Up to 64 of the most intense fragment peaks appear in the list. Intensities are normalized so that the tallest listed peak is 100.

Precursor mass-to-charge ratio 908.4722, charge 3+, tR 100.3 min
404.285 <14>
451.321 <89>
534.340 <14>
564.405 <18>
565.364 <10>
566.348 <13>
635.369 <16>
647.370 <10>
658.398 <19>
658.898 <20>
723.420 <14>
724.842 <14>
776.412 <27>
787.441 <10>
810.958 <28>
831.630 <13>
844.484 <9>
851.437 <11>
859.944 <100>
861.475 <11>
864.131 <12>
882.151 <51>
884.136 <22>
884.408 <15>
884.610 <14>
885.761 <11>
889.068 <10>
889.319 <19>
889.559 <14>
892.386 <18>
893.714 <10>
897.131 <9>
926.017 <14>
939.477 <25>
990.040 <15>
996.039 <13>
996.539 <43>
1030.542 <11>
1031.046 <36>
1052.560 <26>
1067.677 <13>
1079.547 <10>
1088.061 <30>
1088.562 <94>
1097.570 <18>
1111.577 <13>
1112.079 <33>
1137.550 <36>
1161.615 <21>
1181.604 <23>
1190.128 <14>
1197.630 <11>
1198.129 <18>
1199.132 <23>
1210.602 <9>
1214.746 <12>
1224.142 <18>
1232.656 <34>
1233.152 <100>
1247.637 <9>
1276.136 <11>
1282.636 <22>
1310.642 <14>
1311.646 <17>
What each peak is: y1+ +K[+304.2071] = 451.32, y2+ +D = 566.35, b1+ +[+304.2071]-V = 404.29, b3+ +NE = 647.37, b4+ +E = 776.41, b5+ +Y = 939.48, b6+ +I = 1052.56, b7+ +E = 1181.60, b8+ +E = 1310.64, b11++ +TFK[+304.2071] = 996.04, y3-H3PO4+ = 635.37, y4-H3PO4+ = 1067.68, y4-H3PO4++ = 534.34, y5-H3PO4+ = 1214.75, y6-H3PO4++ = 658.40, y8-H3PO4++ = 787.44, y11-H3PO4++ = 990.04, y13-H3PO4++ = 1111.58, b12-H3PO4++ = 1030.54, b13-H3PO4++ = 1088.06, y6-H3PO4++ isotope = 658.90, y13-H3PO4++ isotope = 1112.08, b8+ isotope = 1311.65
First choice: [+304.2071]-VNEEYIEETFK[+304.2071]S[+79.9663]DK[+304.2071] (near certain)
Modifications: a TMTpro tag on the N-terminus, a TMTpro tag on K11, phosphorylation on S12 and a TMTpro tag on K14 | Calculated mass: 2722.3924 Da | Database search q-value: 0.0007 | Precursor neutral mass: 2722.395 Da | Residues the ladder does not order: N2-E3, T9-K11

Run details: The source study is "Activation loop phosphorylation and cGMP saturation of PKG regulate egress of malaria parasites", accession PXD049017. The sample was taken from Plasmodium falciparum 3D7. The proteins underwent trypsin digestion. Fragmentation by CID; spectra measured on Orbitrap Eclipse.